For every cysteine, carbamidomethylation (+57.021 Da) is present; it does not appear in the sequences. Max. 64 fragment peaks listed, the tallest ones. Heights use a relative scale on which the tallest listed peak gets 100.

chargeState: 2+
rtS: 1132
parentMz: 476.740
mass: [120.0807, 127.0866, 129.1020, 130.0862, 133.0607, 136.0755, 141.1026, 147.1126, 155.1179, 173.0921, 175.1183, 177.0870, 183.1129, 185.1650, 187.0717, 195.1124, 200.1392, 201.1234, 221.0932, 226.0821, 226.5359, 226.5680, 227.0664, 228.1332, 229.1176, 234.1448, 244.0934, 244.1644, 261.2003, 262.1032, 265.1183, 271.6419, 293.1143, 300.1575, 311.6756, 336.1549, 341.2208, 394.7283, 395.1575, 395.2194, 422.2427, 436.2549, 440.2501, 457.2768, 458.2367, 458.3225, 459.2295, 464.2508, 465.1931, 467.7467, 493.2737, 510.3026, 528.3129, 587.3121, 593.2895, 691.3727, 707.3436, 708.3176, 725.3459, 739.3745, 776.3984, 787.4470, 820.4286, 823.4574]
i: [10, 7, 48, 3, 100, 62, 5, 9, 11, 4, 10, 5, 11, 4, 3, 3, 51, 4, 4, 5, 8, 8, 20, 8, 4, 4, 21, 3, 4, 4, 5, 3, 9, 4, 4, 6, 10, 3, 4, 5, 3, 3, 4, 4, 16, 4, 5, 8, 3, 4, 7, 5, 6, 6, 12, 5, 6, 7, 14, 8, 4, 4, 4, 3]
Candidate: NIKTAYEN
How sure: very high
Formula: C41H65N11O15
Theoretical neutral mass: 951.4662 Da
Share of listed intensity explained: 50%
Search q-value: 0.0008
Protein: Type II secretion system protein (CBS1_09970, A0ABX5QTY4)
Organism: Fervidobacterium changbaicum
Order not shown by the fragments: N1-I2, K3-T4
Assignments: 133.0607 y1; 136.0755 imm(Y); 173.0921 internal TA; 200.1392 a2; 228.1332 b2; 244.0934 y2-H2O; 262.1032 y2; 265.1183 internal YE-CO; 293.1143 internal YE; 336.1549 internal TAY; 440.2501 b4-NH3; 457.2768 b4; 464.2508 internal KTAY; 510.3026 b5-H2O; 528.3129 b5; 691.3727 b6; 708.3176 y6-NH3; 725.3459 y6

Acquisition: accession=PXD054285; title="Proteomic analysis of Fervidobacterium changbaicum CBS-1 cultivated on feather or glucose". Sample organism: Fervidobacterium changbaicum. Conditions of this sample: strain: CBS-1; genome: CP026721. The protease used was trypsin. These spectra were measured on Orbitrap Exploris 480.